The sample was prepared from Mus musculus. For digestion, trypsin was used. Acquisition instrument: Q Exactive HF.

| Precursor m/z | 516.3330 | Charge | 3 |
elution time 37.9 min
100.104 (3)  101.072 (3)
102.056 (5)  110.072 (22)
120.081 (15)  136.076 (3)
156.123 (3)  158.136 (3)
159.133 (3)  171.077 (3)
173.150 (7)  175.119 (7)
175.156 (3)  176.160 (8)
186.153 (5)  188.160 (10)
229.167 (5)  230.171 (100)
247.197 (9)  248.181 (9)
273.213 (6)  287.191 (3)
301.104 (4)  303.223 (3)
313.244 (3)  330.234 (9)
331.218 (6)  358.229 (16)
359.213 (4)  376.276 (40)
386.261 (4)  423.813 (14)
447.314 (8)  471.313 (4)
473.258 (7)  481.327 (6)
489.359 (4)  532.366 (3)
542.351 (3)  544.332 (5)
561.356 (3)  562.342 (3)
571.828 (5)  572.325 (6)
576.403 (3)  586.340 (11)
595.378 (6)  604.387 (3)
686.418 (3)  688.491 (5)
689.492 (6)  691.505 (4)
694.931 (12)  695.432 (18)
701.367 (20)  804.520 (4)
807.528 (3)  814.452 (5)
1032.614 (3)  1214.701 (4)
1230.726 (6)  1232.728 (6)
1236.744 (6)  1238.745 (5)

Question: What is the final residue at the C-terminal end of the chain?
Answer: K (lysine).

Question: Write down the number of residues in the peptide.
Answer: 7 residues long.

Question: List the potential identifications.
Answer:
1. [TMT6plex]-QIDDLK[TMT6plex]K[TMT6plex]	confident, 99%

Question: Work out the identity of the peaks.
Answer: 230.17 whole tag; 376.28 y1; 701.37 b4; 358.23 b1; 423.81 y3(2+); 586.34 b3; 330.23 a1; 595.38 y6(2+); 481.33 y4(2+); 814.45 b5; 471.31 b2; 101.07 Imm-Q

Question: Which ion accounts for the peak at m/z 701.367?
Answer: The peak at m/z 701.367 belongs to b4, i.e. the first 4 residues (QIDD), charge 1+.

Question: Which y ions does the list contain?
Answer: y1, y3, y4 and y6.

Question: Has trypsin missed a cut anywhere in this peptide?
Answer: 1, on the C-terminal side of K6.